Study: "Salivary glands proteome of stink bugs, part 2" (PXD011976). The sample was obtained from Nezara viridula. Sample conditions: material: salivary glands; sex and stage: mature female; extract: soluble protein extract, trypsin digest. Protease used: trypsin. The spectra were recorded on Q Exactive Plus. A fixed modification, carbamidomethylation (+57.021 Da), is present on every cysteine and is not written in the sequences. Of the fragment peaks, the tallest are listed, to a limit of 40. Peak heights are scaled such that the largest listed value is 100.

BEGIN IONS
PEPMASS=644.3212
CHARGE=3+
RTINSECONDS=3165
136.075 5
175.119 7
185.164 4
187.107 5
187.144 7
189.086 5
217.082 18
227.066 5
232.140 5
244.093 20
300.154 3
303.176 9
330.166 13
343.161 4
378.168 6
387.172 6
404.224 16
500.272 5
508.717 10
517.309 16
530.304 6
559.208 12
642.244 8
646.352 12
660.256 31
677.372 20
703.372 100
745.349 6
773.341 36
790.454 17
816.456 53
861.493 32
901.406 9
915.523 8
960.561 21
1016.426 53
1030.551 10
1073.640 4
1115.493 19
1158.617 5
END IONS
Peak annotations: [(175.119, "y1"), (303.176, "y3"), (404.224, "y4"), (517.309, "y5"), (646.352, "y6"), (703.372, "y7"), (816.456, "y8"), (915.523, "y9"), (1030.551, "y10"), (1158.617, "y11"), (559.208, "b5"), (660.256, "b6"), (773.341, "b7"), (387.172, "b7++"), (901.406, "b8"), (1016.426, "b9"), (508.717, "b9++"), (1115.493, "b10"), (642.244, "b6-H2O"), (378.168, "b7-H2O++"), (745.349, "a7"), (189.086, "internal DT-CO"), (217.082, "internal DT"), (244.093, "internal QD"), (300.154, "internal LGE"), (330.166, "internal DTI"), (343.161, "internal QDV")]
What it could be:
1. RDDGDTIQDVLGEITGAR - secure
Mods: none
Calculated mass: 1929.9392 Da
Precursor error: +1.3 ppm
Protein: Glutaredoxin-2, mitochondrial (NEZAVI_LOCUS13809, A0A9P0HP51)
Residues: 122-139
Observed mass: 1929.942 Da
Order not fixed by the main ion series: R1-D5, G16-A17